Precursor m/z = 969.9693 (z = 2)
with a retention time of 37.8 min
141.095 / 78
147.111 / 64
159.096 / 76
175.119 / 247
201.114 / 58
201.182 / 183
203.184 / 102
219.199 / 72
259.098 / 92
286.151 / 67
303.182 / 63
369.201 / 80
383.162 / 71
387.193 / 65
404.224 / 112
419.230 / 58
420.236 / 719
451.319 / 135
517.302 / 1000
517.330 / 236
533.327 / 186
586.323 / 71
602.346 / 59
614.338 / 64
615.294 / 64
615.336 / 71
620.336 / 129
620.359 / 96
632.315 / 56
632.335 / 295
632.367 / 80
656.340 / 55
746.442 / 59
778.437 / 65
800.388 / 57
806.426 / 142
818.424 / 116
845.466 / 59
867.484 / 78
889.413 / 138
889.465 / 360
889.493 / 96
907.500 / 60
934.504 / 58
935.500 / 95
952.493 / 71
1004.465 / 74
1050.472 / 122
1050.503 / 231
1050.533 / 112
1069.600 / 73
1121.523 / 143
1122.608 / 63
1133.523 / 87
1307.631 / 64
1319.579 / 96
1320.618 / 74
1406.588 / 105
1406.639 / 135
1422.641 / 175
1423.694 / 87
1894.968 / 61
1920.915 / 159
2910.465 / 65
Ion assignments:
175.119 → y1 +R
303.182 → y2 +Q
404.224 → y3 +T
517.302 → y4 +I
632.335 → y5 +N[+0.9840]
818.424 → y6 +W
889.465 → y7 +A
1004.465 → y8 +D
1133.523 → y9 +E
1319.579 → y10 +W
1406.639 → y11 +S
420.236 → b1 +[+304.2054]-D
533.327 → b2 +L
620.359 → b3 +S
806.426 → b4 +W
935.500 → b5 +E
1050.503 → b6 +D
1121.523 → b7 +A
1307.631 → b8 +W
1422.641 → b9 +N[+0.9840]
286.151 → y2-NH3
387.193 → y3-NH3
614.338 → y5-H2O
615.294 → y5-NH3
800.388 → y6-H2O
602.346 → b3-H2O
778.437 → a4
Call: [+304.2054]-DLSWEDAWN[+0.9840]ITQR (0.99)
Formula: C79[13C]7H127N22[15N]O28
Theoretical neutral mass: 1937.9426 Da
Matched intensity: 60%

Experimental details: The biological material was derived from Arachis hypogaea. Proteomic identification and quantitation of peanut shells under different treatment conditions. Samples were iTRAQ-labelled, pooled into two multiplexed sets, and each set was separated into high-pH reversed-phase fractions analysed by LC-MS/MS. Protease for the digest: trypsin. Mass spectrometer used: TripleTOF 5600.